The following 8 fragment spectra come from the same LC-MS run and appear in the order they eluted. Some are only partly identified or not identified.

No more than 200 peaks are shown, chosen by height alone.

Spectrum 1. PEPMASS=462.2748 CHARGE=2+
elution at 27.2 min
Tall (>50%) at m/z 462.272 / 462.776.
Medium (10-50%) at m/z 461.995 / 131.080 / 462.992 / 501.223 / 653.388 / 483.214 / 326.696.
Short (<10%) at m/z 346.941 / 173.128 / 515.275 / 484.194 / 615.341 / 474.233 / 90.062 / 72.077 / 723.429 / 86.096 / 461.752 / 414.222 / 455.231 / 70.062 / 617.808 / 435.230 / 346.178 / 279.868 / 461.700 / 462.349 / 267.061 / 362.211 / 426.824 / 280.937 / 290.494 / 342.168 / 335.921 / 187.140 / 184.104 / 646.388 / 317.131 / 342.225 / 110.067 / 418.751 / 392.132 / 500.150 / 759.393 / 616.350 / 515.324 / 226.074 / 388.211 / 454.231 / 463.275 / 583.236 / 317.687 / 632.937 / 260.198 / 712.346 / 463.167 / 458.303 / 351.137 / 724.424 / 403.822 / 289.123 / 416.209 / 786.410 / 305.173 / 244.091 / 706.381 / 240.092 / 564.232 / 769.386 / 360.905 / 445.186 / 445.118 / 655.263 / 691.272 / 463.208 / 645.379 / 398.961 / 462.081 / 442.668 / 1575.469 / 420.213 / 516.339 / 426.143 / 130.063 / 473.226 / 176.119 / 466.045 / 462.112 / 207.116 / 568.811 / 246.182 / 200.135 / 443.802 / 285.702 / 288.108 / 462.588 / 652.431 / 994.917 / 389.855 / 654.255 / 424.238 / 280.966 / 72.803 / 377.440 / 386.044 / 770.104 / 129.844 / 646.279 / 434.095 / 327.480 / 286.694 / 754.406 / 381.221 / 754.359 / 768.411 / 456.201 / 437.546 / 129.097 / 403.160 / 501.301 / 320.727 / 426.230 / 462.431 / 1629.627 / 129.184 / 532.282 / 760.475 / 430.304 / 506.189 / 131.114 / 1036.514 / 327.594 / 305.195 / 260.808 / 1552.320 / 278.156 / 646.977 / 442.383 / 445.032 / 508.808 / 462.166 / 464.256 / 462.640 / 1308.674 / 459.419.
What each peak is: -
Best match: unknown

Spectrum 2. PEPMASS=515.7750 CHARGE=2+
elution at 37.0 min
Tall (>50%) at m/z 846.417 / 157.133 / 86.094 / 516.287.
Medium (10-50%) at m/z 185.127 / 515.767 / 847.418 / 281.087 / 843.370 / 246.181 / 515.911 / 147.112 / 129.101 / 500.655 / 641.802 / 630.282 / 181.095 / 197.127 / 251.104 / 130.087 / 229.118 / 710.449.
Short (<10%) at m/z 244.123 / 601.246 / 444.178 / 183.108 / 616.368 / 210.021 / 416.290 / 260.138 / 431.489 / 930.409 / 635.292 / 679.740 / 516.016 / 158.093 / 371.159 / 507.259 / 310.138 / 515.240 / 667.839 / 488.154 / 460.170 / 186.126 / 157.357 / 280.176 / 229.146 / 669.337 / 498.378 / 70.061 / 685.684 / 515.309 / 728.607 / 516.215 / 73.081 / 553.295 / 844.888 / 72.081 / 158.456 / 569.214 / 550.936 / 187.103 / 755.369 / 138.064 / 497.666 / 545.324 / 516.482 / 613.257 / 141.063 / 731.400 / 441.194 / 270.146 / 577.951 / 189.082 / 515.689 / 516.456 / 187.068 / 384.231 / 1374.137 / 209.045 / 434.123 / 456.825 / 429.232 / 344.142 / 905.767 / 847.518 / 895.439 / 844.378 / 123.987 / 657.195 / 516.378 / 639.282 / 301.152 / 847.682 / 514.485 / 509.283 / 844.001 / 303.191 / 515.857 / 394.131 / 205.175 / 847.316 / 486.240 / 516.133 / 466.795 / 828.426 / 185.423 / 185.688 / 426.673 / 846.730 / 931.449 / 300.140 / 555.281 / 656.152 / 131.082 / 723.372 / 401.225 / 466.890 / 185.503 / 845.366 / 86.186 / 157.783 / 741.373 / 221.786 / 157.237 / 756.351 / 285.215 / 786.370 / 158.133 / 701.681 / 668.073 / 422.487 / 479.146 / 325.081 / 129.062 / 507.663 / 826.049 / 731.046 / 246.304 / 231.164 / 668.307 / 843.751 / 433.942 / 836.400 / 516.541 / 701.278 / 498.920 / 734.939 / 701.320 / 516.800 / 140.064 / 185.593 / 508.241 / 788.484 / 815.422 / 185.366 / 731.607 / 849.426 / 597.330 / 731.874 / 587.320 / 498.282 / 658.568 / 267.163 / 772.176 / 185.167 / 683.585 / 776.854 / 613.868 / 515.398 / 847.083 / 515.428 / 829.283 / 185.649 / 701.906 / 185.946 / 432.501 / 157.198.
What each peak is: -
Best match: no peptide assigned

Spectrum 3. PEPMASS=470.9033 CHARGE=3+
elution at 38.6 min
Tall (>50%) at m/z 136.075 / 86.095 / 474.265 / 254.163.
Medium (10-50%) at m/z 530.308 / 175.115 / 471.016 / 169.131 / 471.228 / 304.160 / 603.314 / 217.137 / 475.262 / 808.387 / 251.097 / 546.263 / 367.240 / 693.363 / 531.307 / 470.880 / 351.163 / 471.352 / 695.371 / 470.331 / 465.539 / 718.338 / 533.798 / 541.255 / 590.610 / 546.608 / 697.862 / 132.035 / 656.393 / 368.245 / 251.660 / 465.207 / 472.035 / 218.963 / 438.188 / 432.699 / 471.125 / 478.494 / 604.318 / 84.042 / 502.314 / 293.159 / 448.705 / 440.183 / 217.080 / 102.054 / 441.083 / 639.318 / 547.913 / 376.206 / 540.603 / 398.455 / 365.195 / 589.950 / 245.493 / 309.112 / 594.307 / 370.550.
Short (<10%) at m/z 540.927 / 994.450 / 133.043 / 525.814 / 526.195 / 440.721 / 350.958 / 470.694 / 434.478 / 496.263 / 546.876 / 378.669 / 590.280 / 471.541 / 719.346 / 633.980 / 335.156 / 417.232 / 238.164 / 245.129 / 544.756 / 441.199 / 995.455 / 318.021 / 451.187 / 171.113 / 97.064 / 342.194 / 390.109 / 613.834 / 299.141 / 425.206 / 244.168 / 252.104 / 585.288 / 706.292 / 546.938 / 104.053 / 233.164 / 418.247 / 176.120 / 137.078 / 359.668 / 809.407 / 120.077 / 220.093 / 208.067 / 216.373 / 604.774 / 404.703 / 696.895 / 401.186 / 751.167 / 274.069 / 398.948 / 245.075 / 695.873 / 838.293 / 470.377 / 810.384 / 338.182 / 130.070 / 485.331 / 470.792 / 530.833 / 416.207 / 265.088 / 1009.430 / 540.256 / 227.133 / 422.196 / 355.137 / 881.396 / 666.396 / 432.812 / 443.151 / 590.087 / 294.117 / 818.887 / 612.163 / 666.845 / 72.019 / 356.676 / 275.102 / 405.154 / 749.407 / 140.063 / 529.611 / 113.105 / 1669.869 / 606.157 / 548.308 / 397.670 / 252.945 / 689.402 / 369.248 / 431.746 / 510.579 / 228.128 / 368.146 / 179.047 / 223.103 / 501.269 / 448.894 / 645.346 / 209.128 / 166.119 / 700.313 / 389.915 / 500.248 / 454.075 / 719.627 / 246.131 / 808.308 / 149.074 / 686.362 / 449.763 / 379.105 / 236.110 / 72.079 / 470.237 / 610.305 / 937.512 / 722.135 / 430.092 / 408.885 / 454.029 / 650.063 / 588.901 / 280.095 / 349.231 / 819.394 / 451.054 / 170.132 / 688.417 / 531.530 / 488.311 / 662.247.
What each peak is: -
Best match: none found

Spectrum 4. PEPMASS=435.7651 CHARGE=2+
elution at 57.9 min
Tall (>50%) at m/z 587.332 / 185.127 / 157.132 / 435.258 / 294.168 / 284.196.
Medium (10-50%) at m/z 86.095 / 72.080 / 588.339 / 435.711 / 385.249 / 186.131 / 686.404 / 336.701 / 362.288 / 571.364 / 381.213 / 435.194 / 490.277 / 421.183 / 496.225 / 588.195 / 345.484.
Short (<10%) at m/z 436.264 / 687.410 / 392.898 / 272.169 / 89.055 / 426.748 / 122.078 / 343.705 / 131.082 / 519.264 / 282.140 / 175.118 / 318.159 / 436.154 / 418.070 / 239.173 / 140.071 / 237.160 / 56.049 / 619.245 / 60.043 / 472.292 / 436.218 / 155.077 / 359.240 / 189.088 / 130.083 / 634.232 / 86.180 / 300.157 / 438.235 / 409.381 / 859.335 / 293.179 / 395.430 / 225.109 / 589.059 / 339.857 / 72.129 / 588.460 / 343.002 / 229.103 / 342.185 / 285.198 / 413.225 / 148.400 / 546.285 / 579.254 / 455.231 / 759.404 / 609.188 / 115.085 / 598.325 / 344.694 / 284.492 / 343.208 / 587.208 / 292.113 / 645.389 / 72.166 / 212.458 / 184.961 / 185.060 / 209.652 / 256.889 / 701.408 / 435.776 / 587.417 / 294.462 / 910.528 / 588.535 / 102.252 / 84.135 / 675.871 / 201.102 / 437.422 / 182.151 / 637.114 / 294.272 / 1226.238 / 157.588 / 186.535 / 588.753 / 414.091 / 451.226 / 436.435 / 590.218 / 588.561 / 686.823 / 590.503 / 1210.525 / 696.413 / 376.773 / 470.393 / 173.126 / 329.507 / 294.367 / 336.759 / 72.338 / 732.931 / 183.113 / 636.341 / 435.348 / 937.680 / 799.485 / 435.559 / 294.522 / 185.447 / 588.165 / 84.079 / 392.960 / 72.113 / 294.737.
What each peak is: -
Best match: unassigned

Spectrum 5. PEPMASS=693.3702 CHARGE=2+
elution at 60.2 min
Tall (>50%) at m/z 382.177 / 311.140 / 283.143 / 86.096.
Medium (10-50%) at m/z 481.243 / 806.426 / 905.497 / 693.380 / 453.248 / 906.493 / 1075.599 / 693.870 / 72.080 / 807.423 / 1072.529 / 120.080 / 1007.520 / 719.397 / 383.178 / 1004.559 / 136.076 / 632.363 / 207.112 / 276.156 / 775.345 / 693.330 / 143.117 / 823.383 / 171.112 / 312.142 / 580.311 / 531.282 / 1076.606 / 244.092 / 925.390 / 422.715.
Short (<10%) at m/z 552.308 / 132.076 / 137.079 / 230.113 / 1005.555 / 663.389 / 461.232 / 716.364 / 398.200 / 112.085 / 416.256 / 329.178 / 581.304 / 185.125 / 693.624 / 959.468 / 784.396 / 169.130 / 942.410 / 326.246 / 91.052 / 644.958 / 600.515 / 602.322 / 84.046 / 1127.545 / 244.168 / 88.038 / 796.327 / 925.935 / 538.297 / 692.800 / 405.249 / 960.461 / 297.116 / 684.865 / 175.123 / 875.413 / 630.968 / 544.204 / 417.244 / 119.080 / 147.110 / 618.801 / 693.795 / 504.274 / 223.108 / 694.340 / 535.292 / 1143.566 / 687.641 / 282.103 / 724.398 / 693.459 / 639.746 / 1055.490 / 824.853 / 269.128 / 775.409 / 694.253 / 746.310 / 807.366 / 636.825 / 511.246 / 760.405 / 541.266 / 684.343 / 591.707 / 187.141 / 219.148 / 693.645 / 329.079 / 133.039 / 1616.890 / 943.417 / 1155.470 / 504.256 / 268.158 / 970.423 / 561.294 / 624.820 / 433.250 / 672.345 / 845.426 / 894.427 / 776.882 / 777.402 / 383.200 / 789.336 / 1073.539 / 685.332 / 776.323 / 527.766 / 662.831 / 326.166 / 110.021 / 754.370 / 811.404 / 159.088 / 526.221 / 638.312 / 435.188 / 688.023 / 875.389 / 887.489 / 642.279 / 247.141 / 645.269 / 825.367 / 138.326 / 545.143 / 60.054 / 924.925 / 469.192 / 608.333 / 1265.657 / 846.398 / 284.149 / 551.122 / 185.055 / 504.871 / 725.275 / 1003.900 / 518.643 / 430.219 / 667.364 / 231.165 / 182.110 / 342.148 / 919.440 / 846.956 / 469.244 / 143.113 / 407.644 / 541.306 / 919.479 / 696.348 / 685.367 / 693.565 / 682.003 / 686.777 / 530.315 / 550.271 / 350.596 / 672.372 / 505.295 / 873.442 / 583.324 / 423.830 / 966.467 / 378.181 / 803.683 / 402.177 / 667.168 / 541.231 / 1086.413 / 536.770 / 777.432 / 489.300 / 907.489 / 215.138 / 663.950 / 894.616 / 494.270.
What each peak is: -
Best match: unknown

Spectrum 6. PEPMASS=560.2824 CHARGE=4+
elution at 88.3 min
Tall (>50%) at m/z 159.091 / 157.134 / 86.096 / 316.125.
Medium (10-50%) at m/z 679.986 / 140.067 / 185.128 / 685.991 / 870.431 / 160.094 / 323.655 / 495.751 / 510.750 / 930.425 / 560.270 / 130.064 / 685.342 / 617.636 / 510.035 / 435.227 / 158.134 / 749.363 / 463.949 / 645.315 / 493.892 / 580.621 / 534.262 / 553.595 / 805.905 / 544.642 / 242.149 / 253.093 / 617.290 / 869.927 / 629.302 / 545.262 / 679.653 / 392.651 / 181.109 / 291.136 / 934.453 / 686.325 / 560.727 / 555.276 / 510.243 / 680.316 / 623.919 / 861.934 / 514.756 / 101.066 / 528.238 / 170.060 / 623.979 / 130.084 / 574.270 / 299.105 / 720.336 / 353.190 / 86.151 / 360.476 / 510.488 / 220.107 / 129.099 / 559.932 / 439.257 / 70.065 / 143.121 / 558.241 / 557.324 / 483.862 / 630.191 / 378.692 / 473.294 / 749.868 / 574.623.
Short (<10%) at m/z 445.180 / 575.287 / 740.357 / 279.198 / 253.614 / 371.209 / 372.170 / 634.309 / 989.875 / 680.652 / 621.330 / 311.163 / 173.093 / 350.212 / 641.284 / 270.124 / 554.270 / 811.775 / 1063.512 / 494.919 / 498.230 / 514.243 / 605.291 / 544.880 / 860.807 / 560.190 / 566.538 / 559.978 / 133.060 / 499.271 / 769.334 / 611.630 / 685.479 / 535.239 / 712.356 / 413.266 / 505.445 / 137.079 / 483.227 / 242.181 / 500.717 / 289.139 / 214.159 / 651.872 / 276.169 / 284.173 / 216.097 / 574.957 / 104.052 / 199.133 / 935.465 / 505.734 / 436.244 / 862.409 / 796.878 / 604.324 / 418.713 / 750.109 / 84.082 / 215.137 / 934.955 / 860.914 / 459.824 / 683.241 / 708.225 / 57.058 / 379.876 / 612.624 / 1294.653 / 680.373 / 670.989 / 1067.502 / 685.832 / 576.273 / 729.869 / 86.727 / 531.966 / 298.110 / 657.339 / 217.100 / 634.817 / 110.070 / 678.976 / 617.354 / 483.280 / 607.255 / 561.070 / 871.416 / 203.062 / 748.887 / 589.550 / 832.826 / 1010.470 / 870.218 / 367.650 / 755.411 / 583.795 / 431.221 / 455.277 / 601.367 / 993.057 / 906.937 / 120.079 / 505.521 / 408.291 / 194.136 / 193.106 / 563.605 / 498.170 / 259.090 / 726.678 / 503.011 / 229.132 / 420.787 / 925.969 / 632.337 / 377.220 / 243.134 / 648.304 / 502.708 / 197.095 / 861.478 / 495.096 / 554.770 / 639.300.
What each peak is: -
Best match: unidentified

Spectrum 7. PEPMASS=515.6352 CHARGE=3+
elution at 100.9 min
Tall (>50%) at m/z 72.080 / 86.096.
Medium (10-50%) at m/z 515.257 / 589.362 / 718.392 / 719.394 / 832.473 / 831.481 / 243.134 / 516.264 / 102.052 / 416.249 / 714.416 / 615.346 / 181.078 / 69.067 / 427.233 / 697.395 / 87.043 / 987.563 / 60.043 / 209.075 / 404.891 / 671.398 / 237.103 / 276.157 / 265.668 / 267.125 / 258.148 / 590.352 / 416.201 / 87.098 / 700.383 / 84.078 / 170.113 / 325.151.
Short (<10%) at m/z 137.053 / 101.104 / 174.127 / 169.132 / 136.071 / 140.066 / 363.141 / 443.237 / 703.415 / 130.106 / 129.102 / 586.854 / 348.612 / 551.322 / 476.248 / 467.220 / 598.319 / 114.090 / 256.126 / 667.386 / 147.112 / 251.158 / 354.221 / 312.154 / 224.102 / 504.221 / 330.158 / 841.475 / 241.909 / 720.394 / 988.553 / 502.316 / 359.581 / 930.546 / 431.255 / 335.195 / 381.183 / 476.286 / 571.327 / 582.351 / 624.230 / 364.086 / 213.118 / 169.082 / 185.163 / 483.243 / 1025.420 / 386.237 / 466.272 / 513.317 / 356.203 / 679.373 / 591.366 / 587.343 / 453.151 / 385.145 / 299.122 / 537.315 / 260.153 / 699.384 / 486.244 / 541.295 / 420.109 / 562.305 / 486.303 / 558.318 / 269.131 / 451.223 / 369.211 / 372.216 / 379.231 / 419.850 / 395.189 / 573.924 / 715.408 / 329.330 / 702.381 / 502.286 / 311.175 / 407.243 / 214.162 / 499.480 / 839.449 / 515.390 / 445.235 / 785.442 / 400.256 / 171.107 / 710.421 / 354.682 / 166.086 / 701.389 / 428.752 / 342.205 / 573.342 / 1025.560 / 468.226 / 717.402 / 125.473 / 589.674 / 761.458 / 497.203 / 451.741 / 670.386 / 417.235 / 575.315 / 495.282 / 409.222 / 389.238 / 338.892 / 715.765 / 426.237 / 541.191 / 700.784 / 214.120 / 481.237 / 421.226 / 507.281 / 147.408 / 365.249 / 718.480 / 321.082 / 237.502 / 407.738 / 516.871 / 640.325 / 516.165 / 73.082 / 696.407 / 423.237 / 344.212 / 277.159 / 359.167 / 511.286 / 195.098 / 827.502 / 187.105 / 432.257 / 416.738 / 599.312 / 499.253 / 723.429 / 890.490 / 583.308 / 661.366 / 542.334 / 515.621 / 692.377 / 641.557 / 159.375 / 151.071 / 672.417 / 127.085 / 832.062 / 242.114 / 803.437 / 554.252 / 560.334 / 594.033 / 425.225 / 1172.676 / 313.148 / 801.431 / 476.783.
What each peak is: -
Best match: unidentified

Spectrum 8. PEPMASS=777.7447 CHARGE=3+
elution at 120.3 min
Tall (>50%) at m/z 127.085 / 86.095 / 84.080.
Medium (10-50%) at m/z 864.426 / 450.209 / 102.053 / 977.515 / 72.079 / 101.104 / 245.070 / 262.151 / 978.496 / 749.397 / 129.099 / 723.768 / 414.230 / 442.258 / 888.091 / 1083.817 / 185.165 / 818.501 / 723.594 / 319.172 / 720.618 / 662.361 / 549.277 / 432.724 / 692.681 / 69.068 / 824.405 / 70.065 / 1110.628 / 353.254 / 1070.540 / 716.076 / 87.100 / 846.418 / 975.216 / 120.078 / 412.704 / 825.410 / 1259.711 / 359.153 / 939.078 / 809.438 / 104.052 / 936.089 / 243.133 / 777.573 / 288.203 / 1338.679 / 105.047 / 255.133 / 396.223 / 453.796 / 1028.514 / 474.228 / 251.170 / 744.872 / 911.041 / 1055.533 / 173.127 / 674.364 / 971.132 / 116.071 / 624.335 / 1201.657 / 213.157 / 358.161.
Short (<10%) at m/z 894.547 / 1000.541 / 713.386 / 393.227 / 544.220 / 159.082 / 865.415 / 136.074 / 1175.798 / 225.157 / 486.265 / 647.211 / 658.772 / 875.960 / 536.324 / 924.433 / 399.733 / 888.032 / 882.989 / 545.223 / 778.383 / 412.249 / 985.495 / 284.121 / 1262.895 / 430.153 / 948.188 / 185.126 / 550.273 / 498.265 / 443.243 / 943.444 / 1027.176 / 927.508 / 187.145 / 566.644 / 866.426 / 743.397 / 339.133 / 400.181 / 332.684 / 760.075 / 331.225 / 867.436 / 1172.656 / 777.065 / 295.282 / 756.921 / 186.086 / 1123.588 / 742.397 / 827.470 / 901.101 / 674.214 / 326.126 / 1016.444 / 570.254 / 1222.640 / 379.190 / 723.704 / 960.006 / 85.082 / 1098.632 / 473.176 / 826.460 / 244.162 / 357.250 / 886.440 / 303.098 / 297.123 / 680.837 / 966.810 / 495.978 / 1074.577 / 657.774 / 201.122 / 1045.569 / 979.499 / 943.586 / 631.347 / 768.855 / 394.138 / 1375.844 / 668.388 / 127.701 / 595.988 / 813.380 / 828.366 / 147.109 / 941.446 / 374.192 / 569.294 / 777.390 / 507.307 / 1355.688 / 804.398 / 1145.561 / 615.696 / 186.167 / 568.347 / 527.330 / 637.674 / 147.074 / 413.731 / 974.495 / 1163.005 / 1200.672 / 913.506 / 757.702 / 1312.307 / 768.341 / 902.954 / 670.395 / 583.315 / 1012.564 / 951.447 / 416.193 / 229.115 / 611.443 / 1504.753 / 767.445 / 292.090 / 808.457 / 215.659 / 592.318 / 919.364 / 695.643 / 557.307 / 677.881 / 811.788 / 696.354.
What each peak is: -
Best match: unidentified

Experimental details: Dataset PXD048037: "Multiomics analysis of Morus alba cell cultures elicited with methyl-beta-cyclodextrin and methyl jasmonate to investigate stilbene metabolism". The analysed material came from Morus alba. Conditions of this sample: material: suspension culture cells; extract: total protein, phenol extraction, tryptic digest. For digestion, trypsin was used. Mass spectrometer 6550 iFunnel Q-TOF LC/MS, fragmentation CID.